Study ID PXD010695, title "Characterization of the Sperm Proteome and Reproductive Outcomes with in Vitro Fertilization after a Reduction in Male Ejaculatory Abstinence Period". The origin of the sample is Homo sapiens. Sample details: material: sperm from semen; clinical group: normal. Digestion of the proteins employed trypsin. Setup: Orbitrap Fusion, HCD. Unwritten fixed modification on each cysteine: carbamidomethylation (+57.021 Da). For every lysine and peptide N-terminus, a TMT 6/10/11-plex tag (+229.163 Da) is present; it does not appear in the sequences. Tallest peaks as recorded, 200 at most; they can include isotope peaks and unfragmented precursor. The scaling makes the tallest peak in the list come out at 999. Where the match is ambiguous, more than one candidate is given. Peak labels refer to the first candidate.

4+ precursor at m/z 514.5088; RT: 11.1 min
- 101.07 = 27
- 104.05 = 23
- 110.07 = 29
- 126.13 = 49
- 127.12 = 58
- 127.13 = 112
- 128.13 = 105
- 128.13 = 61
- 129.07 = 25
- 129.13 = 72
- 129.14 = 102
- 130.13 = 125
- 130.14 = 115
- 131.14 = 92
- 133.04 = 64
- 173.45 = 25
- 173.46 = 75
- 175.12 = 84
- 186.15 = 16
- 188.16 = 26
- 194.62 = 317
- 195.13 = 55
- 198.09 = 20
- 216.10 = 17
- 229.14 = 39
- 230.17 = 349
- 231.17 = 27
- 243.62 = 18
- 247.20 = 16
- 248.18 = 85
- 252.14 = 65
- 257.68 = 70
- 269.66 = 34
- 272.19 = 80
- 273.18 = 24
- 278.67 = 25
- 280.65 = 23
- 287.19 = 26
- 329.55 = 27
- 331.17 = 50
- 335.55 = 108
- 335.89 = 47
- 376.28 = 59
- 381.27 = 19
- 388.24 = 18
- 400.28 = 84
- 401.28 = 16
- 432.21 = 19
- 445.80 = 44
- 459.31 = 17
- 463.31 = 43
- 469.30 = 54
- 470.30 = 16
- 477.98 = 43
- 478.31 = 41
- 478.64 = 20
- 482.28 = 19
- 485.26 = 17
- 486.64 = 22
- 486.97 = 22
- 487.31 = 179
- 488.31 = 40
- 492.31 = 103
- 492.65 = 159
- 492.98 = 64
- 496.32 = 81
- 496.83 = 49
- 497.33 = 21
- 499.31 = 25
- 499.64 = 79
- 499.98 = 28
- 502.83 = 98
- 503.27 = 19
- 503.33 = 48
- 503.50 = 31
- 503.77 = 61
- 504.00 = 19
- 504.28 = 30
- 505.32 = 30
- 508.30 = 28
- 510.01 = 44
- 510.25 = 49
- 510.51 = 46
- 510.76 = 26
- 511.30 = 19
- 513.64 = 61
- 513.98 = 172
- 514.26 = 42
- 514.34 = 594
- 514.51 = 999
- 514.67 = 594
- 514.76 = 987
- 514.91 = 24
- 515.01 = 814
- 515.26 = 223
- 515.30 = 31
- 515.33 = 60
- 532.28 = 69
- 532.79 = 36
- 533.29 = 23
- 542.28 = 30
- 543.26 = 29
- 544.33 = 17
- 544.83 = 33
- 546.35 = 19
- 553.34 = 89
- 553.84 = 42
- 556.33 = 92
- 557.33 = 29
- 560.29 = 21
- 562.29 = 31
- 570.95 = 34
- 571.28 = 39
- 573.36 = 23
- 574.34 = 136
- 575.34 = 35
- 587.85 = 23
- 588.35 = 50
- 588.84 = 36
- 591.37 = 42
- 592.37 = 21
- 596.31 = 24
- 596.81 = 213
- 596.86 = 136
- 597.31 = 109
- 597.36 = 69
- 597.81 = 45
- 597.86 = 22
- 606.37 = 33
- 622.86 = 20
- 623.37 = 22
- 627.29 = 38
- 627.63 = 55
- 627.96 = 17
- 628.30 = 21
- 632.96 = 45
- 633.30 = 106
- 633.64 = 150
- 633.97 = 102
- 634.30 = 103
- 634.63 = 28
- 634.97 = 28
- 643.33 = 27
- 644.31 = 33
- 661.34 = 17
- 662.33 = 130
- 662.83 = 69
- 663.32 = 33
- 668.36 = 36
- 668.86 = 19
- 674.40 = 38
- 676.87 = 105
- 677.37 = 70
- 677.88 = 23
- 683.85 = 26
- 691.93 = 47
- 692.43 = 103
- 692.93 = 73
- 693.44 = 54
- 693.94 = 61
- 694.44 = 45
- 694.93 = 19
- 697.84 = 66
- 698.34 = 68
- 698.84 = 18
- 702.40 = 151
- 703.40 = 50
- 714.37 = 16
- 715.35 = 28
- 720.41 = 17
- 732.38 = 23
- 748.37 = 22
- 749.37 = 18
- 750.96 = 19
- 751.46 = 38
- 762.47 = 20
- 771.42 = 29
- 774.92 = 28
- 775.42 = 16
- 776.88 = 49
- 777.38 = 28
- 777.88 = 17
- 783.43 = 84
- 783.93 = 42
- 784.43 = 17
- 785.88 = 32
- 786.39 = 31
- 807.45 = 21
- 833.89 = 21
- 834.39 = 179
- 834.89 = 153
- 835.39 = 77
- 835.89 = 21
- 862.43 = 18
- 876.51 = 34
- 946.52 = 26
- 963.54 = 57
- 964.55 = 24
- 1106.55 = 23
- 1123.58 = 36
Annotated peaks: 104.05 (M immonium), 126.13 (reporter ion), 127.12 (reporter ion), 127.13 (reporter ion), 128.13 (reporter ion), 128.13 (reporter ion), 129.13 (reporter ion), 129.14 (reporter ion), 130.13 (reporter ion), 130.14 (reporter ion), 131.14 (reporter ion), 133.04 (C(cam) immonium), 175.12 (y1), 194.62 (y3 2+), 195.13 (y3 2+ isotope), 230.17 (cleaved tag), 231.17 (cleaved tag isotope), 243.62 (y4-NH3 2+), 252.14 (y4 2+), 280.65 (y5 2+), 331.17 (y6 2+), 388.24 (y3), 432.21 (y8 2+), 485.26 (y4-H2O), 503.27 (y4), 503.77 (b5 2+), 510.01 (p-H2O 4+), 510.25 (p-NH3 4+), 510.51 (p-NH3 4+ isotope), 510.76 (p-NH3 4+ 2nd isotope), 514.51 (p 4+), 514.76 (p 4+ isotope), 515.01 (p 4+ 2nd isotope), 515.26 (p 4+ 3rd isotope), 532.28 (b6 2+), 532.79 (b6 2+ isotope), 533.29 (b6 2+ 2nd isotope), 543.26 (y5-NH3), 544.33 (internal-KGE), 560.29 (y5), 570.95 (y14 3+), 571.28 (y14 3+ isotope), 596.81 (b7 2+), 597.31 (b7 2+ isotope), 597.81 (b7 2+ 2nd isotope), 643.33 (y6-H2O), 644.31 (y6-NH3), 661.34 (y6), 662.33 (b8 2+), 662.83 (b8 2+ isotope), 663.32 (b8 2+ 2nd isotope), 697.84 (b9 2+), 698.34 (b9 2+ isotope), 698.84 (b9 2+ 2nd isotope), 714.37 (y7-H2O), 715.35 (y7-NH3), 748.37 (b10 2+), 776.88 (b11 2+), 777.38 (b11 2+ isotope), 777.88 (b11 2+ 2nd isotope), 834.39 (b12 2+), 834.89 (b12 2+ isotope), 835.39 (b12 2+ 2nd isotope), 835.89 (b12 2+ 3rd isotope)
Assignment: DSCGKGEMATGN[Deamidated]GRR - 0.98
Mods: deamidation on N12 | Monoisotopic mass: 2054.0039 Da | Explained intensity: 48% | Organism: Homo sapiens | Observed mass: 2054.006 Da | Order not fixed by the main ion series: S2-K5, G13-R14